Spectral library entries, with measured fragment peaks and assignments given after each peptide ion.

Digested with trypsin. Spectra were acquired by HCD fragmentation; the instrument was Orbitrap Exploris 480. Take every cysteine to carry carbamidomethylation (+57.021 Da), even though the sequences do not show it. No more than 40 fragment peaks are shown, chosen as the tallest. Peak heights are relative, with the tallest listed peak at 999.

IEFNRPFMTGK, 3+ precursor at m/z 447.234
(102.055,200) = imm(E)
(104.053,238) = imm(M)
(120.081,861) = imm(F)
(129.102,869) = y1-H2O
(130.086,287) = y1-NH3
(136.076,223)
(147.113,473) = y1
(149.023,167)
(157.133,141)
(175.120,126)
(186.123,190) = y2-H2O
(204.134,536) = y2
(207.113,134)
(215.139,827) = a2
(219.148,184)
(243.133,391) = b2
(249.124,122)
(305.182,314) = y3
(307.142,145)
(343.016,202)
(359.027,172)
(361.026,794)
(431.088,211)
(475.748,123) = y8^2+
(548.794,170)
(549.280,999) = y9^2+
(569.236,198)
(604.795,230) = y10-H2O^2+
(613.802,802) = y10^2+
(623.296,158)
(680.347,211) = y6
(682.361,140)
(779.392,219)
(780.367,147)
(793.379,158)
(794.364,128)
(866.476,133)
(894.428,205)
(922.425,163)
(951.456,154)
Posterior probability: 0.99

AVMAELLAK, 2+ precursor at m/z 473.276
(104.053,226) = imm(M)
(120.081,44)
(129.102,78) = y1-H2O
(136.076,32)
(143.118,999) = a2
(147.113,49) = y1
(157.097,33)
(157.134,23)
(171.113,365) = b2
(173.128,47)
(175.089,61) = internal-MA-CO
(175.119,28)
(185.165,28)
(203.085,44) = internal-MA
(203.121,35)
(213.160,24)
(218.149,75) = y2
(257.131,28)
(314.171,47) = internal-AEL
(331.233,72) = y3
(332.127,77) = internal-MAE
(388.213,42)
(427.253,32) = internal-AELL
(444.319,62) = y4
(445.211,74) = internal-MAEL
(448.252,33)
(450.236,27)
(498.290,28)
(530.302,26)
(558.291,42)
(573.361,91) = y5
(590.316,23)
(629.339,26)
(644.397,331) = y6
(677.369,37)
(690.323,59)
(746.402,36)
(775.435,702) = y7
(790.449,32)
(847.446,41)
Posterior probability: 0.99